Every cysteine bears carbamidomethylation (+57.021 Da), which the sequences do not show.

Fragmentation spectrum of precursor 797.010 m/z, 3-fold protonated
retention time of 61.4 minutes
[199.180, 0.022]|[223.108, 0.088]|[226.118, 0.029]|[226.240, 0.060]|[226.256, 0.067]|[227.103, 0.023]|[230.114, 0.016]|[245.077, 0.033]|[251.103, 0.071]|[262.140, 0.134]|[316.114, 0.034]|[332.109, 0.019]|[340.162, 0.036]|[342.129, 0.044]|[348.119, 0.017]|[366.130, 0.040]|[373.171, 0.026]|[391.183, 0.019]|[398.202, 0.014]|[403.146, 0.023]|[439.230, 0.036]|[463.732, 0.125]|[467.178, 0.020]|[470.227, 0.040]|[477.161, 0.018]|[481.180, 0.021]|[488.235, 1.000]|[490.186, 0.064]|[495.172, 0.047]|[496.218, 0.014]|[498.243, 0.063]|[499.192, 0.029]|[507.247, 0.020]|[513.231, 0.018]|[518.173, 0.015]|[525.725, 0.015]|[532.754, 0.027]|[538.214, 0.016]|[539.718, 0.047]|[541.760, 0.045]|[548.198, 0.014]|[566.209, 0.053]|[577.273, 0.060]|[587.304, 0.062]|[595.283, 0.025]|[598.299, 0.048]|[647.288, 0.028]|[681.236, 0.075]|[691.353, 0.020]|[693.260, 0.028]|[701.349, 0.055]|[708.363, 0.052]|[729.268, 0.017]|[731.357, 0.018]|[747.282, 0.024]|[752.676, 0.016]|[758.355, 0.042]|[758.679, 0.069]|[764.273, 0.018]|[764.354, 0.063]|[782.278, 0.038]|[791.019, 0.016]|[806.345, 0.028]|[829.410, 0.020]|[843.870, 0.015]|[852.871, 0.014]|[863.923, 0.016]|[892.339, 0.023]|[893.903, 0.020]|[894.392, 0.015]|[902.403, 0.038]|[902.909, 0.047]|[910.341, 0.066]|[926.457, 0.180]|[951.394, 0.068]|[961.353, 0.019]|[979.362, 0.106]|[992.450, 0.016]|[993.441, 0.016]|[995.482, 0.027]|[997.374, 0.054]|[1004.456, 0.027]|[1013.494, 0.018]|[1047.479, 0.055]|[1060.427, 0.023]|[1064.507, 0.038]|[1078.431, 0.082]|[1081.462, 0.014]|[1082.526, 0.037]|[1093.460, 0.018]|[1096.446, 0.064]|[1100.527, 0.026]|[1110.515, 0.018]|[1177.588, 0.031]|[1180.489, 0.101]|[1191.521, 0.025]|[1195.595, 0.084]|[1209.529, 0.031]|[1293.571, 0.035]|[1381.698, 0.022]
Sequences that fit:
- YSDEADTQSVISS[Phospho]PQNVPEDK - 0.80
- YSDEADTQSVIS[Phospho]SPQNVPEDK - 0.20
Precursor neutral mass: 2388.008 Da
Annotation, taking the likeliest candidate: 262.14 y2, 391.18 y3, 488.24 y4, 587.30 y5, 701.35 y6, 829.41 y7, 926.46 y8, 463.73 y8^2, 1093.46 y9, 1180.49 y10, 1293.57 y11, 647.29 y11^2, 251.10 b2, 366.13 b3, 495.17 b4, 566.21 b5, 681.24 b6, 782.28 b7, 910.34 b8, 997.37 b9, 1096.45 b10, 1209.53 b11, 373.17 y3-18, 470.23 y4-18, 995.48 y9-98, 498.24 y9-98^2, 541.76 y10-98^2, 1195.60 y11-98, 598.30 y11-98^2, 1381.70 y13-98, 691.35 y13-98^2, 348.12 b3-18, 477.16 b4-18, 548.20 b5-18, 764.27 b7-18, 892.34 b8-18, 979.36 b9-18, 1078.43 b10-18, 1191.52 b11-18, 223.11 a2, 467.18 a4, 538.21 a5, 764.35 p-98^3, 226.12 int PQ, 227.10 int PE, 230.11 int TQ, 245.08 int DE, 316.11 int DEA, 332.11 int SDE, 340.16 int PQN, 342.13 int PED, 403.15 int SDEA, 439.23 int PQNV

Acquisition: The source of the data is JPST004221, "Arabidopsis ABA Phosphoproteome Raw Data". Taxonomy: Arabidopsis thaliana. The sample: strain: Col-0; genotype: wild type; material: root; treatment: abscisic acid (ABA); dose: 50 µM; time: 0 min; extract: phosphopeptide enrichment (HAMMOC). The proteins underwent trypsin digestion. Spectra were recorded on Q Exactive using HCD fragmentation.